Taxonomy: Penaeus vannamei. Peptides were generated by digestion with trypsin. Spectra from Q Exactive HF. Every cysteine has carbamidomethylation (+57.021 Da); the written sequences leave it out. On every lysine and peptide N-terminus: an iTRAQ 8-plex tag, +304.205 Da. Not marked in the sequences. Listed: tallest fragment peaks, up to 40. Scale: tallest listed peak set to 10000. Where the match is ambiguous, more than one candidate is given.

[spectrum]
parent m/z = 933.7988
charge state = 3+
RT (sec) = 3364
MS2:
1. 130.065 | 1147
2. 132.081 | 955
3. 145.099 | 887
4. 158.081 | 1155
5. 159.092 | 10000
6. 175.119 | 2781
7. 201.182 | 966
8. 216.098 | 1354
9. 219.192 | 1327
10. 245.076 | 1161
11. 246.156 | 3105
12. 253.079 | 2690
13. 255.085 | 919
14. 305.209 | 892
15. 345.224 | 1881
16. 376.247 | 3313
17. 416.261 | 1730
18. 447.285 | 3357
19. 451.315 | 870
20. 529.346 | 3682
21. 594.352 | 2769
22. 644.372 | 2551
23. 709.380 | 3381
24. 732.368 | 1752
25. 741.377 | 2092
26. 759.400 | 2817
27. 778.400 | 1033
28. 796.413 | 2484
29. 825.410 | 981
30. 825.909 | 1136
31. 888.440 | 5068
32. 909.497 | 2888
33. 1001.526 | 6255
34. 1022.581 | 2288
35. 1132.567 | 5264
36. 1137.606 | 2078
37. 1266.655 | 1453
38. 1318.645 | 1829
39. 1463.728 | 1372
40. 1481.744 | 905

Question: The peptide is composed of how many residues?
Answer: 22 residues in total.

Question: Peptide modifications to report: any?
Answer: Yes, it is modified: deamidation on N4.

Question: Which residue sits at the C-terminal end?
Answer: It is arginine (R).

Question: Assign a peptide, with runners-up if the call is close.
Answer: AAFN(+0.98)SLLDENTWMLEDDLAVAR
Estimated probability: 99%

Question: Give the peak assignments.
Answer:
175.12,y1
246.16,y2
345.22,y3
416.26,y4
529.35,y5
644.37,y6
759.40,y7
888.44,y8
1001.53,y9
1132.57,y10
1318.65,y11
376.25,b1
447.29,b2
594.35,b3
709.38,b4
796.41,b5
909.50,b6
1022.58,b7
1137.61,b8
1266.66,b9
1481.74,b11
778.40,b5-H2O
1463.73,b11-H2O
216.10,internal NT
245.08,internal DE
159.09,W immonium

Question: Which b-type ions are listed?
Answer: b1, b2, b3, b4, b5, b6, b7, b8, b9 and b11.